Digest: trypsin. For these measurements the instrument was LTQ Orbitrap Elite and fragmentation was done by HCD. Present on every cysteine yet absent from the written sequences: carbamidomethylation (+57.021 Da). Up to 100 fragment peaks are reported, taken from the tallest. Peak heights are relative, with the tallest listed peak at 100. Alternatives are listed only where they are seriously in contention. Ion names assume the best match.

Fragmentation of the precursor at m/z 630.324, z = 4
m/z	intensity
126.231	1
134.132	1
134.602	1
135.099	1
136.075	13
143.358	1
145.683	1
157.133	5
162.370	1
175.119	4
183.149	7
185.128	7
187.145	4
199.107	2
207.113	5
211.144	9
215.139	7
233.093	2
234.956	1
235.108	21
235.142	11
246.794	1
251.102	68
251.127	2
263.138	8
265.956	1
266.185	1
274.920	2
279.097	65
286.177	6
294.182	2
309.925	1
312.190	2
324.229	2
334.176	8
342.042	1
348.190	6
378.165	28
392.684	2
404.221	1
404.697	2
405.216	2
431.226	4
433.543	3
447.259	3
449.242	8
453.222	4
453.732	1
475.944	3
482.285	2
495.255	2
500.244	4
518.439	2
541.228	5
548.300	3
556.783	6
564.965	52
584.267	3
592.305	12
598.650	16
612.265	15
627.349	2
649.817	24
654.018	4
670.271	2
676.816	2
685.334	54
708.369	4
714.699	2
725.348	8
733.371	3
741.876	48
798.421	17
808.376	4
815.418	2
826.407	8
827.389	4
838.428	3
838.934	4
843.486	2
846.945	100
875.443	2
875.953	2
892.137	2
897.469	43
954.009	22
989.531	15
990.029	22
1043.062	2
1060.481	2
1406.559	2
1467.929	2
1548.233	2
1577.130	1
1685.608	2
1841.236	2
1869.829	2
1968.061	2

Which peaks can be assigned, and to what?
y1 at 175.119, y4 at 482.285, y8^2 at 500.244, y9^2 at 556.783, y10^2 at 592.305, y11^2 at 649.817, y11^3 at 433.543, y12^2 at 685.334, y13^2 at 741.876, y14^2 at 798.421, y15^2 at 846.945, y15^3 at 564.965, y16^2 at 897.469, y16^3 at 598.650, y17^2 at 954.009, y18^2 at 989.531, b2 at 279.097, b3 at 378.165, b4 at 541.228, b5 at 612.265, b6 at 725.348, y12-NH3^2 at 676.816, y15-NH3^2 at 838.428, a2 at 251.102, a5 at 584.267, int. AI-CO at 157.133, int. PL-CO at 183.149, int. AI at 185.128, int. IT-CO at 187.145, int. TP at 199.107, int. YA-CO at 207.113, int. PL at 211.144, int. IT at 215.139, int. YA at 235.108, int. YV-CO at 235.142, int. YV at 263.138, int. AIT at 286.177, int. ITP-H2O at 294.182, int. ITP at 312.190, int. PLL at 324.229, int. VYA at 334.176, int. YAI at 348.190, int. VYAI at 447.259, int. YAIT at 449.242, imm Y at 136.075, y15-NH3^2+i at 838.934, y18^2+i at 990.029

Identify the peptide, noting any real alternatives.
DYVYAITPLLADALMDRDAVHR
ID confidence: 0.99

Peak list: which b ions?
b2, b3, b4, b5 and b6.

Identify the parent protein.
U2 snRNP component prp10 (prp10, Q10178), residues 1065 to 1086.

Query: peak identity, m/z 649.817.
Assignment for m/z 649.817: y11^2, i.e. the last 11 residues (DALMDRDAVHR), charge 2+.

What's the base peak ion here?
m/z 846.945 = y15^2; the last 15 residues (PLLADALMDRDAVHR), charge 2+.